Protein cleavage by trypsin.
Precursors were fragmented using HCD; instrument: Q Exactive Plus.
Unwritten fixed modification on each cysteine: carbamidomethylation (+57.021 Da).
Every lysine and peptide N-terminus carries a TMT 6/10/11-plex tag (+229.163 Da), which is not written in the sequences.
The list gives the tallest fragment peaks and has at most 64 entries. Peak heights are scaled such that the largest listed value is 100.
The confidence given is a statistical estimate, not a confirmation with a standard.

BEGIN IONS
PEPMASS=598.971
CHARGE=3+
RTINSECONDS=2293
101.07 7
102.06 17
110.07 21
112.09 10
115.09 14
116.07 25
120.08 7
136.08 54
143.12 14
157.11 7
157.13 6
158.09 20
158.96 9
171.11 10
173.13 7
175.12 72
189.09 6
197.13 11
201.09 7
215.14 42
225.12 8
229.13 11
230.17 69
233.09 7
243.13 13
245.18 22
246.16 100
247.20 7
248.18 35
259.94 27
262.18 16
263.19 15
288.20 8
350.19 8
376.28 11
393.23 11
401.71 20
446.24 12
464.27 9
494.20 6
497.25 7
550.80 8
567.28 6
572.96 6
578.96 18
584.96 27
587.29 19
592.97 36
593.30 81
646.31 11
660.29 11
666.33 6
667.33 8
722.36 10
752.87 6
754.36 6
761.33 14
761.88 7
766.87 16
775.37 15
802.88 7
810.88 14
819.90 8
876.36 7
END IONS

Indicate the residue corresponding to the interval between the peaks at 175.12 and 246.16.
The observed gap, 71.04, agrees with the residue mass of alanine (A), 71.04.

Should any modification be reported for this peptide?
No, none.

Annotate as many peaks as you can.
102.06 E immonium, 112.09 R-NH3 immonium, 136.08 Y immonium, 157.11 y1-H2O, 158.09 y1-NH3, 175.12 y1, 201.09 int(AE), 229.13 y2-NH3, 230.17 cleaved tag, 246.16 y2, 393.23 b1, 401.71 y7++, 446.24 y4, 464.27 b2, 497.25 b6++, 592.97 p-H2O+++, 593.30 p-NH3+++, 646.31 y6, 722.36 b4, 766.87 b11-NH3++, 775.37 b11++

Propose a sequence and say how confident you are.
1. YAEERDRAEAEAR - 90%